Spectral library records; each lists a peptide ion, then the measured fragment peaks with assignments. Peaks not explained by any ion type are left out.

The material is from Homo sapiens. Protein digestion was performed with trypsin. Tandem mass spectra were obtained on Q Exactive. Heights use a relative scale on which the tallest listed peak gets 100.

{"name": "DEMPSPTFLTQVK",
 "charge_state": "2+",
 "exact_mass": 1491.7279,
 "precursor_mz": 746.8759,
 "data": [[101.071,1,"Q immonium"],[104.053,20,"M immonium"],[120.081,4,"F immonium"],[129.102,4,"y1-H2O"],[130.086,2,"y1-NH3"],[147.113,6,"y1"],[157.097,15,"PS-CO internal"],[167.081,2,"PS-H2O internal"],[171.113,3,"PT-CO internal"],[181.097,1,"PT-H2O internal"],[185.092,20,"PS internal"],[199.107,4,"PT internal"],[215.139,1,"LT internal"],[217.082,34,"a2"],[229.101,2,"MP internal"],[230.113,1,"TQ internal"],[245.077,100,"b2"],[246.181,3,"y2"],[316.131,3,"MPS internal"],[346.177,1,"PTF internal"],[357.215,1,"y3-NH3"],[374.240,3,"y3"],[376.118,5,"b3"],[383.193,1,"PSPT internal"],[459.262,2,"PTFL internal"],[467.273,24,"y8++"],[473.173,1,"b4"],[475.287,9,"y4"],[501.786,3,"y9-H2O++"],[510.789,3,"y9++"],[550.308,2,"y10-H2O++"],[559.317,12,"y10++"],[588.371,7,"y5"],[624.836,4,"y11++"],[643.348,3,"PSPTFL internal"],[688.364,2,"PTFLTQ internal"],[735.439,9,"y6"],[836.488,5,"y7"],[933.540,33,"y8"],[1020.572,11,"y9"],[1099.610,3,"y10-H2O"],[1117.625,45,"y10"],[1248.664,2,"y11"]]}
How sure: 0.90